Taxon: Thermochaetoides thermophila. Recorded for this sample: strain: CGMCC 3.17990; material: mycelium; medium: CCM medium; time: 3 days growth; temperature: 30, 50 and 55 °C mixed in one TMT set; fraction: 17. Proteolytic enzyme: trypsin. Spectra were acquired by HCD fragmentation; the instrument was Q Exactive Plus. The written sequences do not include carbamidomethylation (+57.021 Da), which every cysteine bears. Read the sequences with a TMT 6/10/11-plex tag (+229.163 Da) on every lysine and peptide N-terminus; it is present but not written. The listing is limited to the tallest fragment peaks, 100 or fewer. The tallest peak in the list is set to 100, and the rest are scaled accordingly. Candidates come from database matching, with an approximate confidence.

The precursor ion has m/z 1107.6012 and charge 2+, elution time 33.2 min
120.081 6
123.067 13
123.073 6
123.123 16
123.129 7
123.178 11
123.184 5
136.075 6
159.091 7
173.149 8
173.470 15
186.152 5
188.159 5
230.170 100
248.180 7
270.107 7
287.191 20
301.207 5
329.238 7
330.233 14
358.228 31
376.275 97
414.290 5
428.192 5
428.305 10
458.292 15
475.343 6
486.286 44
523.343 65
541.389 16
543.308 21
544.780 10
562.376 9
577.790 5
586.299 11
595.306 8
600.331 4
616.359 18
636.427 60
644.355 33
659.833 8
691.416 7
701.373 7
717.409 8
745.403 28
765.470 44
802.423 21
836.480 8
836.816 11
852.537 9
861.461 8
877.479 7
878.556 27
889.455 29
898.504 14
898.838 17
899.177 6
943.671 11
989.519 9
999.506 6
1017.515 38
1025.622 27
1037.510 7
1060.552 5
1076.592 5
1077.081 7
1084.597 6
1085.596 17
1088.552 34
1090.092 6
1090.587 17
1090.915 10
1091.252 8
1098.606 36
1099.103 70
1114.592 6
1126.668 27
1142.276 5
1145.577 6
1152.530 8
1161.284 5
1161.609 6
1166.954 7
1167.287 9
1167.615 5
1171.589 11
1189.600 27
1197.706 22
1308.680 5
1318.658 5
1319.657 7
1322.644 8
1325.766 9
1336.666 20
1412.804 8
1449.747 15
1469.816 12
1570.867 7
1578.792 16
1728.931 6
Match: GAQGTTGSQATFLELFK
Assignment confidence: fairly confident
Theoretical neutral mass: 2213.2098 Da
Error: -9.9 ppm
Intensity explained: 71%
Bond coverage: 16 of 16
Source protein: Adenylosuccinate lyase (CTHT_0024020, G0S543)
Protein positions: 193-209
Peak identities: imm(F) (120.08); intact tag (230.17); b1 (287.19); a2 (330.23); b2 (358.23); y1 (376.28); a3 (458.29); b3 (486.29); y2 (523.34); b4 (543.31); a5 (616.36); y3 (636.43); b5 (644.36); a6 (717.41); b6 (745.40); y4 (765.47); b7 (802.42); a8 (861.46); y5 (878.56); b8 (889.46); a9 (989.52); b9-H2O (999.51); b9 (1017.52); y6 (1025.62); a10 (1060.55); b10 (1088.55); p-H2O^2 (1098.61); p-NH3^2 (1099.10); y7 (1126.67); a11 (1161.61); b11-H2O (1171.59); b11 (1189.60); y8 (1197.71); a12 (1308.68); b12-H2O (1318.66); b12-H2O M+1 (1319.66); y9 (1325.77); b12 (1336.67); y10 (1412.80); b13 (1449.75); y11 (1469.82); y12 (1570.87); b14 (1578.79); y14 (1728.93)